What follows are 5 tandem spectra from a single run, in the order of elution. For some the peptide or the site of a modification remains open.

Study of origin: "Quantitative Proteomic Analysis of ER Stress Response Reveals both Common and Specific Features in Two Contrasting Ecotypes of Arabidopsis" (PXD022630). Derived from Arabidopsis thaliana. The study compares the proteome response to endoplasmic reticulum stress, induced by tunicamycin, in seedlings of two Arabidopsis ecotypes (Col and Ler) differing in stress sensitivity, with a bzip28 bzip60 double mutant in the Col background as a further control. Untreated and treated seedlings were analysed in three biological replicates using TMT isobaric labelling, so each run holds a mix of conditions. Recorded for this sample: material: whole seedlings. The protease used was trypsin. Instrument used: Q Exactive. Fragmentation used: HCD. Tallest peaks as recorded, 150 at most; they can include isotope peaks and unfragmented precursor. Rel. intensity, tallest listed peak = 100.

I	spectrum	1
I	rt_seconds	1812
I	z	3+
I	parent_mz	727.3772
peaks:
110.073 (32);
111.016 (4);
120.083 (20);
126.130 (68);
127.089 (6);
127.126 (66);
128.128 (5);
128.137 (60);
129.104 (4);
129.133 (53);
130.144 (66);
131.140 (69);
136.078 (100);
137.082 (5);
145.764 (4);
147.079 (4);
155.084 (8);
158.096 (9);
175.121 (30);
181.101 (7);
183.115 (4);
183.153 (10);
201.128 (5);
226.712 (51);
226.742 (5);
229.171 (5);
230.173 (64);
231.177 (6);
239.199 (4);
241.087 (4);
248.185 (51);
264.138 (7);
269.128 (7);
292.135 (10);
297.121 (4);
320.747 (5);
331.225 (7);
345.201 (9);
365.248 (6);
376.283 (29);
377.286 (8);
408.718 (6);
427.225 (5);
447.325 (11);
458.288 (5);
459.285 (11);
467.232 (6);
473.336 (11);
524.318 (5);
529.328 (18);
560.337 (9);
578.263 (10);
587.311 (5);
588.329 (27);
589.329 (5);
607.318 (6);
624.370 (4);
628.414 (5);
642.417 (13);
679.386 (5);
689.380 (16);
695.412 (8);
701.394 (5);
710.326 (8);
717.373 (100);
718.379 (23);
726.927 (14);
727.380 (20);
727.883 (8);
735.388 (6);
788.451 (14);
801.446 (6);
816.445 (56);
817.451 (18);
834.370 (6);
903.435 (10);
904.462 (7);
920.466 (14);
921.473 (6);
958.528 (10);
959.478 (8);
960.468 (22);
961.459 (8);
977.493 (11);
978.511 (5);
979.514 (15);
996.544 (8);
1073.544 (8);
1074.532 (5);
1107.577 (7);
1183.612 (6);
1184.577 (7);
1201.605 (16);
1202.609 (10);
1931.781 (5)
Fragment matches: no ion series assigned
Peptide: unknown
Neutral mass: 2179.110 Da

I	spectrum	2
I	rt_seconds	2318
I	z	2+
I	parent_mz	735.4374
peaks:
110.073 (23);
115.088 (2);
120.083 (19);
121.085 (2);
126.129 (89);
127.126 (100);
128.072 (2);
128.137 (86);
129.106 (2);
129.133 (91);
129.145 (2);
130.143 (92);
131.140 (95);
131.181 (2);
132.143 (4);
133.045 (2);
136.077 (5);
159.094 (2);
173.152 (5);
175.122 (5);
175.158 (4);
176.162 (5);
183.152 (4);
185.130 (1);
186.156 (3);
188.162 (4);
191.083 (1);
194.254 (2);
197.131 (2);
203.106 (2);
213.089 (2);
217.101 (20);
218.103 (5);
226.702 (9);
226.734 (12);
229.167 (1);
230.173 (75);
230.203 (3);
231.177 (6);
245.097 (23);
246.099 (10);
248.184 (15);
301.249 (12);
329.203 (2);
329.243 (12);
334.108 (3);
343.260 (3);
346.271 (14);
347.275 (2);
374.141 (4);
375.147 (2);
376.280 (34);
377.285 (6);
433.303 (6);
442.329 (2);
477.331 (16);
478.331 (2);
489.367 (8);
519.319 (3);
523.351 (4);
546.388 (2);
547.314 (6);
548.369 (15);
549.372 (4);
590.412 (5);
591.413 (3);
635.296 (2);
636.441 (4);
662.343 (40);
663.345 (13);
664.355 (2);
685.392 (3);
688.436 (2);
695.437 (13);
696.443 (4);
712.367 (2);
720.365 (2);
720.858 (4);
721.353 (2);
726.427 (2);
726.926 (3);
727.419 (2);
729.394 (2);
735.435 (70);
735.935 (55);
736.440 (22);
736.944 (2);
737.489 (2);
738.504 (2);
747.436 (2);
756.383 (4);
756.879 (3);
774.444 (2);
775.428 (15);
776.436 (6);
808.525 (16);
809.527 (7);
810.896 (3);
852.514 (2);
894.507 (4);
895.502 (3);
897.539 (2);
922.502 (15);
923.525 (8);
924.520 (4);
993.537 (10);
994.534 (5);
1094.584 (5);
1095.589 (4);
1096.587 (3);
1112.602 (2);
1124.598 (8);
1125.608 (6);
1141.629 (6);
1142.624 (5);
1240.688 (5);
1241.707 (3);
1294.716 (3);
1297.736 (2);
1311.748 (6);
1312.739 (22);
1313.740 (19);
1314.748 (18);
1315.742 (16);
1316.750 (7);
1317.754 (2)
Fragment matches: 376.280: y1, 477.331: y2, 548.369: y3, 695.437: y4, 808.525: y5, 1141.629: y7, 329.243: b1, 547.314: b2, 662.343: b3, 775.428: b4, 922.502: b5, 993.537: b6, 1094.584: b7, 1124.598: y7-NH3, 301.249: a1, 519.319: a2, 747.436: a4, 894.507: a5, 726.427: prec-H2O^2, 726.926: prec-NH3^2, 735.435: prec^2, 334.108: int(W(+31.99)D), 120.083: immonium F, 159.094: immonium W, 230.173: whole tag, 126.129: tag reporter, 127.126: tag reporter, 128.137: tag reporter, 129.133: tag reporter, 129.145: tag reporter, 130.143: tag reporter, 131.140: tag reporter, 121.085: immonium F 13C, 132.143: tag reporter 13C, 231.177: whole tag 13C, 377.285: y1 13C, 478.331: y2 13C, 549.372: y3 13C, 663.345: b3 13C, 664.355: b3 13C2, 696.443: y4 13C, 727.419: prec-NH3^2 13C, 735.935: prec^2 13C, 736.440: prec^2 13C2, 736.944: prec^2 13C3, 776.436: b4 13C, 809.527: y5 13C, 895.502: a5 13C, 994.534: b6 13C, 1095.589: b7 13C, 1096.587: b7 13C2, 1125.608: y7-NH3 13C, 1142.624: y7 13C
Peptide: (+229.16)-VW(+31.99)DLFATK(+229.16) (0.90)
Elemental formula: C64[13C]8H110N12[15N]2O18; Error: +18.4 ppm; Explained intensity: 74%; Bonds covered: 7 of 7; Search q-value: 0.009; Neutral mass: 1468.860 Da; Order not shown by the fragments: none

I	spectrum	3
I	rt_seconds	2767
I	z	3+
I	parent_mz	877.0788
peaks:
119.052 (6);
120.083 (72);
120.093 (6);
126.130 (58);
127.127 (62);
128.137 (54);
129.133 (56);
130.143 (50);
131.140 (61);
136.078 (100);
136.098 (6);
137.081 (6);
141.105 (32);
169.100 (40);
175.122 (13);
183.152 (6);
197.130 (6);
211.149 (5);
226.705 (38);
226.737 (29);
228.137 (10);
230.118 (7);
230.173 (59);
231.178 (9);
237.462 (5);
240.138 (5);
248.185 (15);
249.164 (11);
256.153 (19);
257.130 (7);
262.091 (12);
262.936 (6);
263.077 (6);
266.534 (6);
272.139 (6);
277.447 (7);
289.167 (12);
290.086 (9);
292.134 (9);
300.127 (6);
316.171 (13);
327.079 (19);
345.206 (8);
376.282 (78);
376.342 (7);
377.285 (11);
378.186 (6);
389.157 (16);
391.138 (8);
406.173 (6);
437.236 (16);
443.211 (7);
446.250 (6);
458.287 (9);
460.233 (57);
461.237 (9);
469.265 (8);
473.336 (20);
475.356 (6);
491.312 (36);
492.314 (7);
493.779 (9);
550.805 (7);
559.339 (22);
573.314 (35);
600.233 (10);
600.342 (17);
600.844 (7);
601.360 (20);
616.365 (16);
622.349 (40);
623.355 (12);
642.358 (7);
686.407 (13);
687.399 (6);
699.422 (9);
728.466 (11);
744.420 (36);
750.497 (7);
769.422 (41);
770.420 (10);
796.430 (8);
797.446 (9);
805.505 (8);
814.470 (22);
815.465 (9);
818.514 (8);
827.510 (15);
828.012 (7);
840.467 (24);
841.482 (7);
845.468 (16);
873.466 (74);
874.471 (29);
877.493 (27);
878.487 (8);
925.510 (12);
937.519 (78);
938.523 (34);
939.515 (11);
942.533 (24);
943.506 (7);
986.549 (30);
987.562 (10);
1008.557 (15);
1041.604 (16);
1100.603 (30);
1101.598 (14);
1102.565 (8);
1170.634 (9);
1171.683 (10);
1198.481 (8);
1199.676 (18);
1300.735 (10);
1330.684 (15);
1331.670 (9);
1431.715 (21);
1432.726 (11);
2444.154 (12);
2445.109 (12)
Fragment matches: 376.282: y1, 491.312: y2, 622.349: y3, 769.422: y4, 840.467: y5, 937.519: y6, 469.265: y6^2, 1008.557: y7, 292.134: b2, 406.173: b3, 1198.481: b10, 389.157: b3-NH3, 378.186: a3, 240.138: int(APA), 316.171: int(PAF), 120.083: immonium F, 136.078: immonium Y, 230.173: whole tag, 126.130: tag reporter, 127.127: tag reporter, 128.137: tag reporter, 129.133: tag reporter, 130.143: tag reporter, 131.140: tag reporter, 137.081: immonium Y 13C, 231.178: whole tag 13C, 377.285: y1 13C, 492.314: y2 13C, 623.355: y3 13C, 770.420: y4 13C, 841.482: y5 13C, 938.523: y6 13C, 939.515: y6 13C2
Peptide: QYNLDNMM(+15.99)DGFYIAPAFMDK(+229.16) (0.50) / QYNLDNM(+15.99)MDGFYIAPAFMDK(+229.16) (0.45)
Neutral mass: 2628.215 Da

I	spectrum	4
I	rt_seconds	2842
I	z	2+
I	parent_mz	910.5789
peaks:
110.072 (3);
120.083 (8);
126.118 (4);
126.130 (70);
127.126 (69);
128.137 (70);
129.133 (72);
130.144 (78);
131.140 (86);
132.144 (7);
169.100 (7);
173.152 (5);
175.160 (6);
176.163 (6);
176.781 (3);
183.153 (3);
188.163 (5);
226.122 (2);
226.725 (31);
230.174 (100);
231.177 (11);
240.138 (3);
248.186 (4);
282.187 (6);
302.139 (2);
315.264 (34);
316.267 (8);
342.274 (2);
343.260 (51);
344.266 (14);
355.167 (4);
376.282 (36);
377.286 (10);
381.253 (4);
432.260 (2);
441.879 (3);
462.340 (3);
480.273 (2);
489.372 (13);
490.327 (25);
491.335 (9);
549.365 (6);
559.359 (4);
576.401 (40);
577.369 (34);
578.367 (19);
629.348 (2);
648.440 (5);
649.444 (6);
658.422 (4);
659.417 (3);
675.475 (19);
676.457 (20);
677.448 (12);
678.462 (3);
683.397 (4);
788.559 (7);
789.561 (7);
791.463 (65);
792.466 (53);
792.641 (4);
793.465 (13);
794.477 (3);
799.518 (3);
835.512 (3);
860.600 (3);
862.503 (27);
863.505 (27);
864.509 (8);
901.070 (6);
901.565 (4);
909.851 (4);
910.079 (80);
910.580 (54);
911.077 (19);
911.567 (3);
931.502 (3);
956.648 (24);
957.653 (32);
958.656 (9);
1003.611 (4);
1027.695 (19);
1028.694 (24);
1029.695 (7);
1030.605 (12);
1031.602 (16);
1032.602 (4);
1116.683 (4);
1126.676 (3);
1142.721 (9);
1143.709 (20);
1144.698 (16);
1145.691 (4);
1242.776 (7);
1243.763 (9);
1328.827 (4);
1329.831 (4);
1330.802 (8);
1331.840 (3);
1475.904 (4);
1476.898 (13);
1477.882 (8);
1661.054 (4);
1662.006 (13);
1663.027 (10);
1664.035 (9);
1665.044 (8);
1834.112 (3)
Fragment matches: 376.282: y1, 489.372: y2, 576.401: y3, 675.475: y4, 788.559: y5, 956.648: y7, 1027.695: y8, 1142.721: y9, 1328.827: y11, 1475.904: y12, 343.260: b1, 490.327: b2, 577.369: b3, 791.463: b5, 862.503: b6, 1030.605: b8, 1143.709: b9, 1242.776: b10, 559.359: b3-H2O, 658.422: b4-H2O, 315.264: a1, 462.340: a2, 549.365: a3, 901.070: prec-NH3^2, 169.100: int(AP), 240.138: int(APA), 282.187: int(PAI), 302.139: int(SVD), 355.167: int(DAPA), 381.253: int(PAIV), 120.083: immonium F, 230.174: whole tag, 126.118: tag reporter, 126.130: tag reporter, 127.126: tag reporter, 128.137: tag reporter, 129.133: tag reporter, 130.144: tag reporter, 131.140: tag reporter, 132.144: tag reporter 13C, 231.177: whole tag 13C, 316.267: a1 13C, 344.266: b1 13C, 377.286: y1 13C, 491.335: b2 13C, 578.367: b3 13C, 659.417: b4-H2O 13C, 789.561: y5 13C, 792.466: b5 13C, 793.465: b5 13C2, 794.477: b5 13C3, 863.505: b6 13C, 864.509: b6 13C2, 901.565: prec-NH3^2 13C, 957.653: y7 13C, 958.656: y7 13C2, 1028.694: y8 13C, 1029.695: y8 13C2, 1031.602: b8 13C, 1032.602: b8 13C2, 1144.698: b9 13C, 1145.691: b9 13C2, 1243.763: b10 13C, 1329.831: y11 13C, 1476.898: y12 13C, 1477.882: y12 13C2
Peptide: (+229.16)-IFSVDAPAIVSLK(+229.16) with an M+2 precursor (0.99)
Elemental formula: C80[13C]8H146N16[15N]2O22; Explained intensity: 79%; Bonds covered: 11 of 12; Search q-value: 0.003; Neutral mass: 1819.143 Da (M+2 peak); Order not shown by the fragments: P7-A8

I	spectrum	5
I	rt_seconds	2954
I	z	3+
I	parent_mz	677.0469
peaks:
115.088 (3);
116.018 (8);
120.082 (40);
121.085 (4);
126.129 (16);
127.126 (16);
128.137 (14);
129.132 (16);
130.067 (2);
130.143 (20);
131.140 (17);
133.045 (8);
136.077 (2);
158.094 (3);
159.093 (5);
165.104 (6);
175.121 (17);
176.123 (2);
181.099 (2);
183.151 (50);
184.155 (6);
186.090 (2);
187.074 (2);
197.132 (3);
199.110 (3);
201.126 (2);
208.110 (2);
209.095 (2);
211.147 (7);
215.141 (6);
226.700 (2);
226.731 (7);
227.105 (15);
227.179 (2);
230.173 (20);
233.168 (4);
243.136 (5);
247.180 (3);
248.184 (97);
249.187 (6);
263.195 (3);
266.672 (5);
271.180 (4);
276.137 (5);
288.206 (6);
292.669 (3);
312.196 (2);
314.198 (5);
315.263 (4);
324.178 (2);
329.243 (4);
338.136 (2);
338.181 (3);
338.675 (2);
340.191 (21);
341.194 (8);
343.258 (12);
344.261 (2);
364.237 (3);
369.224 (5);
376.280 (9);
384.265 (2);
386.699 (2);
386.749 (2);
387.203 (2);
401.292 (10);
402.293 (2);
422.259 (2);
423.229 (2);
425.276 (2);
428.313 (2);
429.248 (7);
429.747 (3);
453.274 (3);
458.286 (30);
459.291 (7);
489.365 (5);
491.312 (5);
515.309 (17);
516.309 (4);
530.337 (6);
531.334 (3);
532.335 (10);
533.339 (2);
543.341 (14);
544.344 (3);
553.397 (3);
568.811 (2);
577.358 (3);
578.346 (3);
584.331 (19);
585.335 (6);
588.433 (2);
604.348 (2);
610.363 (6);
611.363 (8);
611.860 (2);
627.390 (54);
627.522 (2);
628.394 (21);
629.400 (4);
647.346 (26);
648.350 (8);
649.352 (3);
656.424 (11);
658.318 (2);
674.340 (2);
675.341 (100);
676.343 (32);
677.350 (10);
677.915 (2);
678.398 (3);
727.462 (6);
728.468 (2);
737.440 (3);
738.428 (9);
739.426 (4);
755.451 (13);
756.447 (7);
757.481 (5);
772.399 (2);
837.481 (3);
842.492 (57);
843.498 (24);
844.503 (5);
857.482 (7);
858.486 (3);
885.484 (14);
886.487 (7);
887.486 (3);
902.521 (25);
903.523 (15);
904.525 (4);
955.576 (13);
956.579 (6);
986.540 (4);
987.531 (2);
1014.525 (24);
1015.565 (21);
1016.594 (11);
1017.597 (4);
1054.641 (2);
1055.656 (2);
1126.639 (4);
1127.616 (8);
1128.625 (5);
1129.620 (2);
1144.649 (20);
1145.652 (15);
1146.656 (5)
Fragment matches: 175.121: y1, 288.206: y2, 401.292: y3, 530.337: y4, 627.390: y5, 314.198: y5^2, 755.451: y6, 902.521: y7, 1144.649: y9, 343.258: b1, 458.286: b2, 515.309: b3, 675.341: b4, 772.399: b5, 885.484: b6, 1014.525: b7, 1127.616: b8, 158.094: y1-NH3, 271.180: y2-NH3, 384.265: y3-NH3, 610.363: y5-NH3, 737.440: y6-H2O, 738.428: y6-NH3, 369.224: y6-H2O^2, 1126.639: y9-H2O, 658.318: b4-NH3, 315.263: a1, 647.346: a4, 857.482: a6, 986.540: a7, 183.151: int(PI-CO), 199.110: int(PE-CO), 209.095: int(PE-H2O), 211.147: int(PI), 215.141: int(IE-CO), 227.105: int(PE), 227.179: int(IL), 243.136: int(IE), 276.137: int(FQ), 340.191: int(PIE), 453.274: int(PIEL), 120.082: immonium F, 133.045: immonium C(cam), 230.173: whole tag, 126.129: tag reporter, 127.126: tag reporter, 128.137: tag reporter, 129.132: tag reporter, 130.143: tag reporter, 131.140: tag reporter, 121.085: immonium F 13C, 176.123: y1 13C, 184.155: int(PI-CO) 13C, 341.194: int(PIE) 13C, 344.261: b1 13C, 402.293: y3 13C, 459.291: b2 13C, 516.309: b3 13C, 531.334: y4 13C, 628.394: y5 13C, 629.400: y5 13C2, 648.350: a4 13C, 649.352: a4 13C2, 676.343: b4 13C, 677.350: b4 13C2, 739.426: y6-NH3 13C, 756.447: y6 13C, 858.486: a6 13C, 886.487: b6 13C, 887.486: b6 13C2, 903.523: y7 13C, 904.525: y7 13C2, 987.531: a7 13C, 1128.625: b8 13C, 1129.620: b8 13C2, 1145.652: y9 13C, 1146.656: y9 13C2
Peptide: (+229.16)-LN(+0.98)GC(+57.02)PIELFQPEILR (0.99)
Elemental formula: C89[13C]4H150N21[15N]O26S; Error: +13.4 ppm; Explained intensity: 65%; Bonds covered: 14 of 14; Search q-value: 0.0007; Neutral mass: 2028.119 Da; Order not shown by the fragments: none